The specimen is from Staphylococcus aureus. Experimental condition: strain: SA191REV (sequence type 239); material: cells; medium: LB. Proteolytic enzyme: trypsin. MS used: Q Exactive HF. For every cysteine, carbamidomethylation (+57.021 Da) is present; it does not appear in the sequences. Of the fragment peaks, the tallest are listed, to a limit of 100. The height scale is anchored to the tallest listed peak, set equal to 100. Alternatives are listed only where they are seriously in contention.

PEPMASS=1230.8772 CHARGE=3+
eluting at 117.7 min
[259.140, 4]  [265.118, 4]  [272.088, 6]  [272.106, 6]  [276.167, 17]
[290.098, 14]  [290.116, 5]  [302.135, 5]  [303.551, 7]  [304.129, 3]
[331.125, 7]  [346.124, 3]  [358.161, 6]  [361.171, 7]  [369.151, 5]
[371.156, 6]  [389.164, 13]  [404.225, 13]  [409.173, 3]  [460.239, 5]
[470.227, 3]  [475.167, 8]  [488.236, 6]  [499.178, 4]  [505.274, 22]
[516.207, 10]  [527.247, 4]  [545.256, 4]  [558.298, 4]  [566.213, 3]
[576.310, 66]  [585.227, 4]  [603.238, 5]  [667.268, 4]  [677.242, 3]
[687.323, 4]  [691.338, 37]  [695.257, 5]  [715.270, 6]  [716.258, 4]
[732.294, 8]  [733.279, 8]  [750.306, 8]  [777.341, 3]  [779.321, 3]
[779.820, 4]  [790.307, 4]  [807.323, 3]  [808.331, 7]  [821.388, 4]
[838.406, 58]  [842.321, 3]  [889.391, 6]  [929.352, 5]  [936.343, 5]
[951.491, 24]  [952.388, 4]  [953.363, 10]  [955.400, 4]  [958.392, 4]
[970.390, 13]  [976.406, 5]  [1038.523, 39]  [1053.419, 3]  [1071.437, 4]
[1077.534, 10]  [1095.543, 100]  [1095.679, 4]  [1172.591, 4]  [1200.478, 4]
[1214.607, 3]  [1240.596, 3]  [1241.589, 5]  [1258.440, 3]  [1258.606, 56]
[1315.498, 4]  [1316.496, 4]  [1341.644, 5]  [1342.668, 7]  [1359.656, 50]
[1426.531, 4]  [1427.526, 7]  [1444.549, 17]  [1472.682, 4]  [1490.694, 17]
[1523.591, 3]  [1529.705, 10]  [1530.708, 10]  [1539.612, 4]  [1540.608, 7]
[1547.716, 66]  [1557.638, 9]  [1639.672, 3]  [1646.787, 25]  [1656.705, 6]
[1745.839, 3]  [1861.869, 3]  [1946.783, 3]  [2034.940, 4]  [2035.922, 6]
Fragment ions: {"276.167": "y2+ +TR", "404.225": "y3+ +Q", "505.274": "y4+ +T", "576.310": "y5+ +A", "691.338": "y6+ +D", "838.406": "y7+ +F", "951.491": "y8+ +L", "1038.523": "y9+ +S", "1095.543": "y10+ +G", "1258.606": "y11+ +Y", "1359.656": "y12+ +T", "1490.694": "y13+ +M", "1547.716": "y14+ +G", "1646.787": "y15+ +V", "1745.839": "y16+ +V", "2034.940": "y19+ +SSD", "516.207": "b5+", "603.238": "b6+ +S", "750.306": "b7+ +F", "807.323": "b8+ +G", "970.390": "b9+ +Y", "1071.437": "b10+ +T", "1200.478": "b11+ +E", "1315.498": "b12+ +D", "1444.549": "b13+ +E", "1557.638": "b14+ +I", "1656.705": "b15+ +V", "259.140": "y2-NH3+", "558.298": "y5-H2O+", "1077.534": "y10-H2O+", "1240.596": "y11-H2O+", "1241.589": "y11-NH3+", "1341.644": "y12-H2O+", "1472.682": "y13-H2O+", "1529.705": "y14-H2O+", "369.151": "b4-H2O+", "499.178": "b5-NH3+", "585.227": "b6-H2O+", "732.294": "b7-H2O+", "733.279": "b7-NH3+", "790.307": "b8-NH3+", "952.388": "b9-H2O+", "953.363": "b9-NH3+", "1053.419": "b10-H2O+", "1426.531": "b13-H2O+", "1427.526": "b13-NH3+", "1539.612": "b14-H2O+", "1540.608": "b14-NH3+", "1639.672": "b15-NH3+", "265.118": "int. YT", "272.088": "int. SSD-H2O", "272.106": "int. GMT-H2O", "290.098": "int. SSD", "290.116": "int. GMT", "302.135": "int. SDV", "331.125": "int. SNE", "346.124": "int. TED", "358.161": "int. DEI", "389.164": "int. VSSD", "409.173": "int. TYGS", "475.167": "int. TEDE", "1316.496": "b12+ M+1", "1530.708": "y14-H2O+ M+1"}
Putative peptide: NASNESFGYTEDEIVSSDVVGMTYGSLFDATQTR (probable, 90%)
Modified residues: none | Calculated mass: 3689.6315 Da | Matched intensity: 84% | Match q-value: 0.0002 | Measured neutral mass: 3689.610 Da